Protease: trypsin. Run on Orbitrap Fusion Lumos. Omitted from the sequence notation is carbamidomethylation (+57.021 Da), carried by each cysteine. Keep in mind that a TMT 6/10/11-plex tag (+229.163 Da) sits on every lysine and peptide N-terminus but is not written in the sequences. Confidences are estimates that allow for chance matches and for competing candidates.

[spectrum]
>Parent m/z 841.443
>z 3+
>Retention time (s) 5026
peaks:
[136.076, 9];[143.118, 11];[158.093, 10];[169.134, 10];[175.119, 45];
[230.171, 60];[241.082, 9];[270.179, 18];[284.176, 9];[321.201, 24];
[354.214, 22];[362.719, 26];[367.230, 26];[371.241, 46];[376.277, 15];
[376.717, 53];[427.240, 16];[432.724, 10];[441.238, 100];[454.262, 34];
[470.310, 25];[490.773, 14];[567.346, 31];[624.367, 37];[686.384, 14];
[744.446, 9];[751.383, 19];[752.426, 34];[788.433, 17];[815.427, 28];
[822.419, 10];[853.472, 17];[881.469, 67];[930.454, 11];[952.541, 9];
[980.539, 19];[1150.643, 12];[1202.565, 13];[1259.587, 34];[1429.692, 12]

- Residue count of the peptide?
  Its length is 22 residues.

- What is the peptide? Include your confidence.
  HSLGQEVIGIGGSQDESEVPVR
Certainty: almost certain, 99%

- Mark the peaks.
  y1-NH3+ at 158.093 | y1+ at 175.119 | intact tag at 230.171 | VIG internal at 270.179 | b3++ at 284.176 | y3-NH3+ at 354.214 | b1+ at 367.230 | y3+ at 371.241 | b5++ at 376.717 | b6-NH3++ at 432.724 | b6++ at 441.238 | b2+ at 454.262 | y4+ at 470.310 | b7++ at 490.773 | b3+ at 567.346 | b4+ at 624.367 | y6+ at 686.384 | b5+ at 752.426 | y7+ at 815.427 | a6+ at 853.472 | b6+ at 881.469 | y8+ at 930.454 | a7+ at 952.541 | b7+ at 980.539 | b9+ at 1150.643 | y11+ at 1202.565 | y12+ at 1259.587 | y14+ at 1429.692

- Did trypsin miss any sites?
  The peptide contains none.

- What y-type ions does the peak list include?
  y1, y3, y4, y6, y7, y8, y11, y12 and y14.

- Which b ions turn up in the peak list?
  b1, b2, b3, b4, b5, b6, b7 and b9.

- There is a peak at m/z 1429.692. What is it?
  That's y14+ at m/z 1429.692, in other words the last 14 residues (GIGGSQDESEVPVR), charge 1+.